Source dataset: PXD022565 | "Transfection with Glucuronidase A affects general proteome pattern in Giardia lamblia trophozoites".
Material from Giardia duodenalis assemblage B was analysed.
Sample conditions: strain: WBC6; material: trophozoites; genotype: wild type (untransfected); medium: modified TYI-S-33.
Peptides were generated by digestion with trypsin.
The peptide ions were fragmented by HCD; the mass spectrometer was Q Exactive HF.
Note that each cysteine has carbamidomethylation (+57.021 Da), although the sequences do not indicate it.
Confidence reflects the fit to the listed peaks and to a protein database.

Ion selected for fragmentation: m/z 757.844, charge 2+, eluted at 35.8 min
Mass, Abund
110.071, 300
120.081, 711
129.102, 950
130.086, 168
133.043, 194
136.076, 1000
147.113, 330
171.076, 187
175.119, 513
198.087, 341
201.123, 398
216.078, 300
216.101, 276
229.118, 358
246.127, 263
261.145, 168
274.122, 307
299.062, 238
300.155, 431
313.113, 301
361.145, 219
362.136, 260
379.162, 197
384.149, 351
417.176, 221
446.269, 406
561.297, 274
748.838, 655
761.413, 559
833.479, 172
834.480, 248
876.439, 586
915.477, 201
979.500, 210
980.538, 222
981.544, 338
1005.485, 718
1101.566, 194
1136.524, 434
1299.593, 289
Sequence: QSYMEDSLDSAIR (confidence 99%)
Modified residues: none; Chemical formula: C62H99N17O25S; Monoisotopic mass: 1513.6719 Da; Backbone bonds with an ion: 8 of 12
Annotation: y1 (175.12) | y4 (446.27) | y5 (561.30) | y7 (761.41) | y8 (876.44) | y9 (1005.49) | y10 (1136.52) | y11 (1299.59) | b2 (216.10) | b3 (379.16) | b2-H2O (198.09) | b3-H2O (361.15) | b3-NH3 (362.14) | p-H2O++ (748.84) | internal SL (201.12) | internal LD (229.12) | Y immonium (136.08)